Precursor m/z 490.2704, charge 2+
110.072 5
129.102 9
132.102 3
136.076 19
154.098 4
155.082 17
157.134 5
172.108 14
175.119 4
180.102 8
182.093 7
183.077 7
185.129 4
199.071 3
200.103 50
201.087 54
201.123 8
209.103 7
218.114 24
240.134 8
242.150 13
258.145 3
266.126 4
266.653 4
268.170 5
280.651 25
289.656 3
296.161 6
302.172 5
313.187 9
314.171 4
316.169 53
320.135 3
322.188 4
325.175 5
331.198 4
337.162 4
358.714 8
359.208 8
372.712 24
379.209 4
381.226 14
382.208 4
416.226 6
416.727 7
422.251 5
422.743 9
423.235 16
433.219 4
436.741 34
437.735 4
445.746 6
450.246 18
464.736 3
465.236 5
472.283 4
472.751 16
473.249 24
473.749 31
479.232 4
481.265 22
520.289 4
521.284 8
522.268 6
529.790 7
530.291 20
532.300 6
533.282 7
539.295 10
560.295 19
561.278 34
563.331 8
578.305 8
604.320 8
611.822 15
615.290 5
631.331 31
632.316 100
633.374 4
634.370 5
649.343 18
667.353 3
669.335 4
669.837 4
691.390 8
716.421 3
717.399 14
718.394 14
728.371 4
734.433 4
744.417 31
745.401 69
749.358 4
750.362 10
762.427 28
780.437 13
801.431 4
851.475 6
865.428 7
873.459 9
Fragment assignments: 632.316 [b6-17], 745.401 [b7-17], 201.087 [y2-17], 316.169 [b6-18^2], 200.103 [b2], 561.278 [b5-17], 436.741 [b8-18^2], 744.417 [b7-18], 631.331 [b6-18], 762.427 [b7], 280.651 [b5-18^2], 372.712 [b7-18^2], 218.114 [y2], 481.265 [precursor-18^2], 560.295 [b5-18], 649.343 [b6], 450.246 [internal-ALQH], 423.235 [b4-18], 172.108 [a2], 242.150 [internal-LQ], 780.437 [y7], 539.295 [y5], 873.459 [b8-17], 313.187 [b3], 578.305 [b5], 209.103 [internal-HA], 182.093 [b2-18], 183.077 [b2-17], 851.475 [y8], 296.161 [b3-17], 522.268 [y5-17], 445.746 [b8^2], 110.072 [immonium H], 325.175 [b6^2], 157.134 [internal-AL-28], 379.209 [internal-LQH], 314.171 [y3-17], 322.188 [internal-HAL], 337.162 [internal-QHA], 185.129 [internal-AL], 734.433 [a7], 331.198 [y3], 266.126 [internal-QH], 382.208 [y7-17^2], 667.353 [y6], 289.656 [b5^2]
Potential peptides:
1. QALQHALQA (confidence 99%)
Mods: none
Formula: C42H70N14O13
Source protein: Ubiquitin-like protein 7 (UBL7, Q96S82)
Location: 320-328
Taxon: Homo sapiens
Neutral mass: 978.526 Da
Stretches of unproven order: none

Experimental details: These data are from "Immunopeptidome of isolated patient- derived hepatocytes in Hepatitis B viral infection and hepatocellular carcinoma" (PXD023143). The origin of the sample is Homo sapiens. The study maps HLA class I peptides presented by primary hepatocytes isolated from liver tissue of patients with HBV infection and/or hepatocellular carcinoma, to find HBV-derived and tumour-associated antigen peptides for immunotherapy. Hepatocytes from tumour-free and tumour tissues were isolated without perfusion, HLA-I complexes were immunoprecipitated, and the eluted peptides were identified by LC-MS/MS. Sample conditions: extract: HLA-I bound peptides (immunoprecipitation). The peptides under study were measured in the absence of a protease digestion step. These are HCD spectra acquired on Orbitrap Fusion Lumos.